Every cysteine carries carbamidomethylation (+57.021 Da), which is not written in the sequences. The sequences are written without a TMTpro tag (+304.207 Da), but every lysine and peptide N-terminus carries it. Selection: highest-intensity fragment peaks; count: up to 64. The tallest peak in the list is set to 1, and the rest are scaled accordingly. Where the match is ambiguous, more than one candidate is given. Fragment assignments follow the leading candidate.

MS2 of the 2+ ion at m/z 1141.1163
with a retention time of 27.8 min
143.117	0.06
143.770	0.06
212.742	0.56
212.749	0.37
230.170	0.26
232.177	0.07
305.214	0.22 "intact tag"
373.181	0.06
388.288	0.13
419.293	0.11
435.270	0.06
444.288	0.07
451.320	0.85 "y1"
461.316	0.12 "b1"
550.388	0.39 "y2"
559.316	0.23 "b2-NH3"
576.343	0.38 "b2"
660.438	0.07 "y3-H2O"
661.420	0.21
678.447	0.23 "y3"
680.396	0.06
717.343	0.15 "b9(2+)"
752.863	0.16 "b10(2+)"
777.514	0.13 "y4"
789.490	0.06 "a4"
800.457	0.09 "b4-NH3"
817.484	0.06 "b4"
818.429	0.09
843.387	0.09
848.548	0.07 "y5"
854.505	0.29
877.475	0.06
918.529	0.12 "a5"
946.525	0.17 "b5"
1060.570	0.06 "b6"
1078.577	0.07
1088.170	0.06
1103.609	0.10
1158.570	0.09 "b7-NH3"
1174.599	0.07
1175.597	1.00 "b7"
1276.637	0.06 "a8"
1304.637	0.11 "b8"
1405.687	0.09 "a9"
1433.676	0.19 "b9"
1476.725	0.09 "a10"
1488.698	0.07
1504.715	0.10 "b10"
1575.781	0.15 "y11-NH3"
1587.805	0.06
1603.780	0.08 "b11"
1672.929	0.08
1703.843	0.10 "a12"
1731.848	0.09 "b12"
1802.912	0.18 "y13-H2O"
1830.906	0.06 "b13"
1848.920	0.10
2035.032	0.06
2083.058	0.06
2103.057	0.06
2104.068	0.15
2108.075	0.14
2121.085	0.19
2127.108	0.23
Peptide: RDIQENDEEAVQVK (99%)
Modifications: only the fixed ones
Elemental formula: C84[13C]14H163N23[15N]4O34
Calculated mass: 2280.2207 Da
Mass error: -1.2 ppm
Share of listed intensity explained: 59%
Bond coverage: 12 of 13
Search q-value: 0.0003
Precursor neutral mass: 2280.218 Da
Order not fixed by the main ion series: I3-Q4

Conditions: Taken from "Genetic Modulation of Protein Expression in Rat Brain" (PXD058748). The sample was prepared from Rattus norvegicus. The sample: material: whole brain. Enzyme used for proteolysis: trypsin. Setup: Orbitrap Fusion, HCD.